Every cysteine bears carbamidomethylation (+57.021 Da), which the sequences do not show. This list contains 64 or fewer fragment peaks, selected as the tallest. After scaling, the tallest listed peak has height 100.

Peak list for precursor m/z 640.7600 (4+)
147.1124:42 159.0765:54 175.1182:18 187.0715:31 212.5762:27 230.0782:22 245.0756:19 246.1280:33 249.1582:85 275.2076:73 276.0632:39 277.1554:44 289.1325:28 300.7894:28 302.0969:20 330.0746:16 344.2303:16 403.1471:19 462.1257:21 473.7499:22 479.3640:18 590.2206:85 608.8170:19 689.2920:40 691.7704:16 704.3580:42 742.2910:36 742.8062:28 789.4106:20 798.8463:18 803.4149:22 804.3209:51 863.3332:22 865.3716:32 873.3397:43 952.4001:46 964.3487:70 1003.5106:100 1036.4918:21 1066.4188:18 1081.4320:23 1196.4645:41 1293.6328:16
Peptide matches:
1) KCN(+0.98)GEVDCITGEDESGCEEDKK [0.95]
Modifications: deamidation on N3
Molecular formula: C98H158N28O46S3
Error: +2.4 ppm
Matched intensity: 54%
Bonds covered: 13 of 21
Protein match: Complement factor I (Cfi, Q9WUW3)
Protein's organism: Rattus norvegicus
Neutral mass: 2559.011 Da
Ions assigned:
147.1124  y1
159.0765  TG internal
187.0715  GE internal
245.0756  ED internal
275.2076  y2
276.0632  CN(+0.98) internal
289.1325  b2
302.0969  N(+0.98)GE internal
403.1471  TGED internal
462.1257  CN(+0.98)GE internal
590.2206  b5
689.2920  b6
691.7704  y12 2+
742.2910  y13 2+
798.8463  y14 2+
804.3209  b7
865.3716  y7
952.4001  y8
964.3487  b8
1081.4320  y9
1196.4645  y10

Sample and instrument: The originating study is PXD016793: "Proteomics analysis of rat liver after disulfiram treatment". Taxon: Rattus norvegicus. Sample conditions: strain: Sprague-Dawley; material: liver; treatment: disulfiram; dose: 100 mg/kg body weight; medium: standard diet; time: 12 weeks. Proteolysis was carried out with trypsin. How were the spectra acquired? On Q Exactive, using HCD.